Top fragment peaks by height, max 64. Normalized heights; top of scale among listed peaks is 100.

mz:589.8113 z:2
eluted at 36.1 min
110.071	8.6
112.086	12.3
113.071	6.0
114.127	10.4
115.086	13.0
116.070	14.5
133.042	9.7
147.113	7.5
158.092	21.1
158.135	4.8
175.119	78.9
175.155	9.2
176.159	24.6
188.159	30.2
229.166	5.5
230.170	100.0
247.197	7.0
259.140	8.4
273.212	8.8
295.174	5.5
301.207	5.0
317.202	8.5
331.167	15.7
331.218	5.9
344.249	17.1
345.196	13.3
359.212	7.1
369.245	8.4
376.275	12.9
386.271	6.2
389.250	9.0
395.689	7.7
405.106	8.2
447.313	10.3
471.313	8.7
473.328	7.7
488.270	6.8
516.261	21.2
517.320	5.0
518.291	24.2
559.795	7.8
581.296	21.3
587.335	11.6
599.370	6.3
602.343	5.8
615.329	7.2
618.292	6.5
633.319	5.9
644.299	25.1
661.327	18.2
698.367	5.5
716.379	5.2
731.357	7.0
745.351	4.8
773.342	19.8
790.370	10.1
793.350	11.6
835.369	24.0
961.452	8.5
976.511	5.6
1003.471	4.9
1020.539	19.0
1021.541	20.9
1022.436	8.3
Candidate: (+229.16)-RC(+57.02)DELTR
Estimated probability: 99%
Mods: a TMT 6/10/11-plex tag on the N-terminus and carbamidomethylation on C2
Molecular formula: C44[13C]4H84N15[15N]O16S
Monoisotopic mass: 1177.6076 Da
Matched intensity: 46%
Backbone bonds with an ion: 5 of 6
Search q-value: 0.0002
Measured neutral mass: 1177.608 Da
Peak assignments: 112.09 (R-17 immonium) | 133.04 (C(cam) immonium) | 158.09 (y1-17) | 175.12 (y1) | 230.17 (intact tag) | 259.14 (y2-17) | 386.27 (b1) | 389.25 (y3) | 395.69 (b4(2+)) | 405.11 (int(C(+57.02)DE)) | 518.29 (y4) | 581.30 (p-17(2+)) | 633.32 (y5) | 644.30 (b3-17) | 661.33 (b3) | 773.34 (b4-17) | 790.37 (b4) | 793.35 (y6)
Apparently also in the isolation window: (+229.16)-DGNVTC(+57.02)ER [z=2] - 516.26 (b3) | 615.33 (b4) | 716.38 (b5) | 835.37 (y7)

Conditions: Species of origin: Homo sapiens. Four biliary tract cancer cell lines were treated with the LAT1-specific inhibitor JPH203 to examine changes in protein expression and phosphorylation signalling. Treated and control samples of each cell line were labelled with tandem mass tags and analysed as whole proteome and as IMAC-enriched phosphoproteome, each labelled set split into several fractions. The sample: strain: KKU-100; material: biliary tract cancer cells; extract: whole proteome. Proteolysis was carried out with trypsin. Acquisition was done on Q Exactive.